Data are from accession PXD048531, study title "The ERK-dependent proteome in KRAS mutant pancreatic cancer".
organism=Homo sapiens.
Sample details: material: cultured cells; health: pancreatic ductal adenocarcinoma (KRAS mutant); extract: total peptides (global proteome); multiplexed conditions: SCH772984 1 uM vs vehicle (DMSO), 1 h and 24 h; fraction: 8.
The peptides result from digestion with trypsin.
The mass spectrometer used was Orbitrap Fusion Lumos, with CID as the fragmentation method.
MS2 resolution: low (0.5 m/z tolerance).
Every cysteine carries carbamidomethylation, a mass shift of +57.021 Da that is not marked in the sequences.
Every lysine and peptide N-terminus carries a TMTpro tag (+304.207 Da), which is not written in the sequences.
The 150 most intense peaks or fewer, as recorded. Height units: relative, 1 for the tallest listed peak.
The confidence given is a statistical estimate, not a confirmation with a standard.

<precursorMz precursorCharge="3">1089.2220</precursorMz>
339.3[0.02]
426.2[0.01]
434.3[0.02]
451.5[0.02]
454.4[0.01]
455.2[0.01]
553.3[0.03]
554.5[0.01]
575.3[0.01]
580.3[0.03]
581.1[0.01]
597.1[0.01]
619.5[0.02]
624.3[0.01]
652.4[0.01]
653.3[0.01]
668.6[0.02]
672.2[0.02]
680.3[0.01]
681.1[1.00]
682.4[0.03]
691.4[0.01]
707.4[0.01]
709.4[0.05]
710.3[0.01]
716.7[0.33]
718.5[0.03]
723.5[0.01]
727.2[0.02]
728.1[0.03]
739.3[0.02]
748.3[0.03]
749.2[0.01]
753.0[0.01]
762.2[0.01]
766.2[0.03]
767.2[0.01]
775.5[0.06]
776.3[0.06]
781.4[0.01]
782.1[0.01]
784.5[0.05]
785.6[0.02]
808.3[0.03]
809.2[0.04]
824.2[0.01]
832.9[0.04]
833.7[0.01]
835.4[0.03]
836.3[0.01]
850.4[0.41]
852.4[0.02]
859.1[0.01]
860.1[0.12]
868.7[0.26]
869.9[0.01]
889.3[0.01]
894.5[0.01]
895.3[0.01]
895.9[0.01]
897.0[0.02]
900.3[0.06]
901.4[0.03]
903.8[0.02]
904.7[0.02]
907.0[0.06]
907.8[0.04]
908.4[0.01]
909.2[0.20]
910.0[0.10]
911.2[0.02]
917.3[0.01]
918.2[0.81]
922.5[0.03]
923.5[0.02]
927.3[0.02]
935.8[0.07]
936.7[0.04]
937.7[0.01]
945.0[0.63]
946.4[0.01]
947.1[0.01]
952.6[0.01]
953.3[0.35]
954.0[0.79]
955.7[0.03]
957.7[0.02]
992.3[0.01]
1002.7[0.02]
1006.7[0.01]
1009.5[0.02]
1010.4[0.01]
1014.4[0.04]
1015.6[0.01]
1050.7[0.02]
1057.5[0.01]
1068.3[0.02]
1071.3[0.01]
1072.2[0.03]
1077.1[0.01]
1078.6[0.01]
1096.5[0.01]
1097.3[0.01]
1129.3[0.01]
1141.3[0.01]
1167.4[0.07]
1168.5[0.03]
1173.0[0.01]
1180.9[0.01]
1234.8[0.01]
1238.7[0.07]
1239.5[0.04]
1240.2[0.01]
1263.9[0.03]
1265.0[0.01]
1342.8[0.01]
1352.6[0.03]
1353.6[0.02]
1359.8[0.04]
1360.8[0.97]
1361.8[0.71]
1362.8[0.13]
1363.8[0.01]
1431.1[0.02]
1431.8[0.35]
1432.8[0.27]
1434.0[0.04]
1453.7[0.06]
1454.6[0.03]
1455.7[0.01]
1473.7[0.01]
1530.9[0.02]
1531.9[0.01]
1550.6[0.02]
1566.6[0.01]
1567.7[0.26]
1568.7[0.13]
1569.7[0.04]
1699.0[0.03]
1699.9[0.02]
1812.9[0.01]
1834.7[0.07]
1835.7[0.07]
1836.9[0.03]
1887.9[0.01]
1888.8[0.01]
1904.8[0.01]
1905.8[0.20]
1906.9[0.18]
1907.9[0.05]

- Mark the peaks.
  y9^2 (681.1), y9 (1360.8), b16^2 (918.2), y9 isotope (1361.8), y13^2 (850.4), b17^2 (953.3), y10 (1431.8), y10^2 (716.7), y10 isotope (1432.8), b15^2 (868.7), b13 (1567.7), b16-H2O^2 (909.2), b17 (1905.8), b17 isotope (1906.9), b13 isotope (1568.7), b16 (1834.7), b16 isotope (1835.7), b10 (1238.7), b9 (1167.4), b13-H2O^2 (775.5), b12 (1453.7), y14^2 (907.0), b13^2 (784.5), y3 (709.4), b14^2 (832.9), b10 isotope (1239.5), y13 (1699.0), b4 (748.3), y11^2 (766.2), y4 (808.3), b5 (835.4), b11 (1352.6), b9 isotope (1168.5), y2 (580.3), b12 isotope (1454.6), b6 (922.5), y11 (1530.9), y1 (451.5), y13 isotope (1699.9), b11 isotope (1353.6), y3 isotope (710.3), y11 isotope (1531.9), b4 isotope (749.2), b5 isotope (836.3)

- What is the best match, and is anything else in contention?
  EGQESSSSAANTNPAVAPPCVVVEEK, high, 99%

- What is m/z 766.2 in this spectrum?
  The signal at m/z 766.2 corresponds to y11^2, namely the last 11 residues (VAPPCVVVEEK), charge 2+.

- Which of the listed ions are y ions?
  y1, y2, y3, y4, y9, y10, y11, y13 and y14.